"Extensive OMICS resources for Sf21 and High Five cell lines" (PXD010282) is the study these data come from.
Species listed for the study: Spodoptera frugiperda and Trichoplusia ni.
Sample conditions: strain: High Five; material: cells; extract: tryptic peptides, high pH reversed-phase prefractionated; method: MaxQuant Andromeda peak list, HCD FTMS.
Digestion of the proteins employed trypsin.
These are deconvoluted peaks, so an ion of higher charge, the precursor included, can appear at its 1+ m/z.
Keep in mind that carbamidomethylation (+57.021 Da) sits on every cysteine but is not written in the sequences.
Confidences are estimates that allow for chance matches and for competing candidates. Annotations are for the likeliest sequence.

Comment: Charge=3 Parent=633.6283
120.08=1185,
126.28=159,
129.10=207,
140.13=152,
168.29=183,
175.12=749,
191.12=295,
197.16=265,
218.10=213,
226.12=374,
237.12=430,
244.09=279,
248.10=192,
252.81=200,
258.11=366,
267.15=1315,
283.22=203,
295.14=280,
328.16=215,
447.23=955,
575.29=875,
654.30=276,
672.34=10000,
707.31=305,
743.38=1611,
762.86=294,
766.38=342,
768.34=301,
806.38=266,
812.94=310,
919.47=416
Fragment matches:
- y1 +R, 175.12
- y4 +ASN, 447.23
- y5 +Q, 575.29
- y6 +P, 672.34
- y7 +A, 743.38
- b2 +FF, 295.14
- b6, 766.38
- y6-NH3²⁺, 328.16
- a2, 267.15
- int PQ, 226.12
- int DQ, 244.09
- int QE, 258.11
- imm. F, 120.08
Best match: FFQETLDQM[Oxidation]APQASNR
Est. probability: 90%
Also possible: none
Modifications: oxidation on M9
Error: +0.1 ppm
Share of listed intensity explained: 80%
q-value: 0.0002
Residues whose order the peaks leave open: Q3-L6, D7-M9, A13-N15